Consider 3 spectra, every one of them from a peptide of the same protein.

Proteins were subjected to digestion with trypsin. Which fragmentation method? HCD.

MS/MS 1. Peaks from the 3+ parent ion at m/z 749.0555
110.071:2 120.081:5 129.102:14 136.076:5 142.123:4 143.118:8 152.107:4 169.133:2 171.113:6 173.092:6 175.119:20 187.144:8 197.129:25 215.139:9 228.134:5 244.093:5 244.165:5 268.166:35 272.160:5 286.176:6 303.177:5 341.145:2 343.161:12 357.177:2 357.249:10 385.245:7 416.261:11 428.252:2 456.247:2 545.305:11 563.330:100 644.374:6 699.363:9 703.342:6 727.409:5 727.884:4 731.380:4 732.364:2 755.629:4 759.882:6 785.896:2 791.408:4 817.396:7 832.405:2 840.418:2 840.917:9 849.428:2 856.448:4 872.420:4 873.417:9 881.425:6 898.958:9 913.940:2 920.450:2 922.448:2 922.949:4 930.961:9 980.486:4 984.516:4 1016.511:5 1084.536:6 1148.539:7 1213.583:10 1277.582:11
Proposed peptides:
  LTAVVQDLKENNEM[Oxidation]VELQR	0.99
Ion assignments:
175.119,y1
303.177,y2
416.261,y3
545.305,y4
644.374,y5
791.408,y6
920.450,y7
1148.539,y9
1277.582,y10
703.342,y11²⁺
759.882,y12²⁺
817.396,y13²⁺
881.425,y14²⁺
930.961,y15²⁺
980.486,y16²⁺
215.139,b2
286.176,b3
385.245,b4
727.884,b13²⁺
727.409,y6-CH4SO
856.448,y7-CH4SO
1084.536,y9-CH4SO
1213.583,y10-CH4SO
849.428,y14-CH4SO²⁺
872.420,y14-H2O²⁺
898.958,y15-CH4SO²⁺
922.448,y15-NH3²⁺
197.129,b2-H2O
268.166,b3-H2O
187.144,a2
357.249,a4
143.118,int AV-CO
171.113,int AV
173.092,int TA
228.134,int VQ
244.093,int QD
272.160,int TAV
343.161,int VQD
357.177,int QDL
456.247,int VQDL
922.949,y15-NH3²⁺+i

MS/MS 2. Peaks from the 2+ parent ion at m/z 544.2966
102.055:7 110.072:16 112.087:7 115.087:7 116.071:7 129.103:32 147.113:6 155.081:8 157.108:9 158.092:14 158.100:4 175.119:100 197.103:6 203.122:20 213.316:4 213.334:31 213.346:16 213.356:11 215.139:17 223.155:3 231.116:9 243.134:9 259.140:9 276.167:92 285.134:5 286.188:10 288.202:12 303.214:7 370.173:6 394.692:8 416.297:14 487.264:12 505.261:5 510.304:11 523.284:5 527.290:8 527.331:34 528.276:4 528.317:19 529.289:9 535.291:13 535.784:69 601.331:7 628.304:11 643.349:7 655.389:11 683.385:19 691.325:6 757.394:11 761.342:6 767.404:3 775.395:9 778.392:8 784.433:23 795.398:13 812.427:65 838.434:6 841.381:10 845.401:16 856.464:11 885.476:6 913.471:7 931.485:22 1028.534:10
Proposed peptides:
  RGVSSPVETR	0.99
Ion assignments:
175.119,y1
276.167,y2
601.331,y5
775.395,y7
931.485,y9
487.264,b5
683.385,b7
812.427,b8
913.471,b9
157.108,y1-H2O
158.092,y1-NH3
259.140,y2-NH3
197.103,b2-NH3
795.398,b8-NH3
655.389,a7
784.433,a8
885.476,a9
535.291,precursor-H2O²⁺
535.784,precursor-NH3²⁺
102.055,Imm-E
112.087,Imm-R-NH3

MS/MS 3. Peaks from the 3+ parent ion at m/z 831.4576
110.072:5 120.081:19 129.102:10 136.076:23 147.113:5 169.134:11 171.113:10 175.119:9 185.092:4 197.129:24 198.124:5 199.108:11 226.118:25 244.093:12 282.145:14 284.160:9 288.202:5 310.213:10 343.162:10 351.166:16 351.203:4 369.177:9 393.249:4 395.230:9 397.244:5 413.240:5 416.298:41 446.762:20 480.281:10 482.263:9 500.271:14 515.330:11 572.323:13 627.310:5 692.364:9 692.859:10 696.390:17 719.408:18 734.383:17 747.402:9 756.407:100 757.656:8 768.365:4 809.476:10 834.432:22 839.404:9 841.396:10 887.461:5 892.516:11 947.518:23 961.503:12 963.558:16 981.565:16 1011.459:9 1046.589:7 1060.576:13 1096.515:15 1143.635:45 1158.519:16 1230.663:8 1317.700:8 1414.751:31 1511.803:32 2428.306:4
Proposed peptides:
  TPTISPVITAPPSSPVLDTSDIRK	0.98
Ion assignments:
147.113,y1
416.298,y3
719.408,y6
834.432,y7
947.518,y8
1046.589,y9
1143.635,y10
572.323,y10²⁺
1230.663,y11
1317.700,y12
1414.751,y13
1511.803,y14
756.407,y14²⁺
199.108,b2
413.240,b4
500.271,b5
696.390,b7
809.476,b8
981.565,b10
129.102,y1-H2O
351.203,y6-H2O²⁺
747.402,y14-H2O²⁺
282.145,b3-H2O
395.230,b4-H2O
482.263,b5-H2O
892.516,b9-H2O
963.558,b10-H2O
171.113,a2
169.134,int PV-CO
185.092,int SP
197.129,int PV
284.160,int SPV
310.213,int PVI
369.177,int PPSS
397.244,int ISPV

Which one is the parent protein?
Protein bicaudal D homolog 1 (BICD1, Q96G01, Homo sapiens).

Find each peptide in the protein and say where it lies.
LTAVVQDLKENNEMVELQR (133-151), RGVSSPVETR (566-575), TPTISPVITAPPSSPVLDTSDIRK (597-620).

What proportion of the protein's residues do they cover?
They cover 5% of the protein, 53 of its 975 residues.